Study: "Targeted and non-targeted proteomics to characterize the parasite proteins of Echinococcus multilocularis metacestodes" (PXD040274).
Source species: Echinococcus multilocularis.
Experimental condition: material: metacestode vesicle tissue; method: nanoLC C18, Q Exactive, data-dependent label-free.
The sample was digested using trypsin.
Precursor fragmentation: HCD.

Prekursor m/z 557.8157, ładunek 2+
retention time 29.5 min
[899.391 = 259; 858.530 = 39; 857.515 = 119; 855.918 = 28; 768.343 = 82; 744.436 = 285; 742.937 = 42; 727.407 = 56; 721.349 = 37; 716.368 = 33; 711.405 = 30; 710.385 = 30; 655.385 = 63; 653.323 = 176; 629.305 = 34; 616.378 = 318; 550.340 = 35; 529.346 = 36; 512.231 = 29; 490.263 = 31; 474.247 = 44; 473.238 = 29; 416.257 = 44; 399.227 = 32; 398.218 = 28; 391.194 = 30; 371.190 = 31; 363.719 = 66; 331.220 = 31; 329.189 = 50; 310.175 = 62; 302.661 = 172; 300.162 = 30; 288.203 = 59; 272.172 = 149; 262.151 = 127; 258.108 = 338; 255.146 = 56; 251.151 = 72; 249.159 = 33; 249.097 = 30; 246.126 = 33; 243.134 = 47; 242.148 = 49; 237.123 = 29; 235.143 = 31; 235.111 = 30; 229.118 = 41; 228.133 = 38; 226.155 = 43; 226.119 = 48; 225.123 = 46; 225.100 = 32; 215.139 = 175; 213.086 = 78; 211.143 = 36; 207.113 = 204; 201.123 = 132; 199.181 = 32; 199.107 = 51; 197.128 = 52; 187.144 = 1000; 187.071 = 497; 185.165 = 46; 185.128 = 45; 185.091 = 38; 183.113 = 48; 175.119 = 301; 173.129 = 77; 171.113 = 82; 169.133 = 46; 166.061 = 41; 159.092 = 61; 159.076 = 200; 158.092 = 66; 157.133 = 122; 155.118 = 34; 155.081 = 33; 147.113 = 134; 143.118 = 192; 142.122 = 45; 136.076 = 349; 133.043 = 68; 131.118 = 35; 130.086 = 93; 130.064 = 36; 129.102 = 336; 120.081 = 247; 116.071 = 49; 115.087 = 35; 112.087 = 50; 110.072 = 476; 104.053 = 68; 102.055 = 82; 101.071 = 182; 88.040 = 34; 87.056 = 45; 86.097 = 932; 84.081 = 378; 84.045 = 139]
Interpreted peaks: y1 at 175.119; y2 at 288.203; y3 at 416.257; y4 at 529.346; y5 at 616.378; y6 at 744.436; y7 at 857.515; b2 at 187.071; b3 at 258.108; b4 at 371.190; y1-17 at 158.092; y6-17 at 727.407; y6-18^2 at 363.719; a1 at 88.040; a2 at 159.076; immonium Q-17 at 84.045; immonium L/I at 86.097; immonium Q at 101.071; immonium R-17 at 112.087
Putative IDs: {"DAALQSLQLR": "99%"}
Modified residues: none | Formula: C47H83N15O16 | Precursor error: +2.4 ppm | Backbone bonds with an ion: 8 of 9 | Organism: Echinococcus multilocularis | Order taken from the database: D1-A2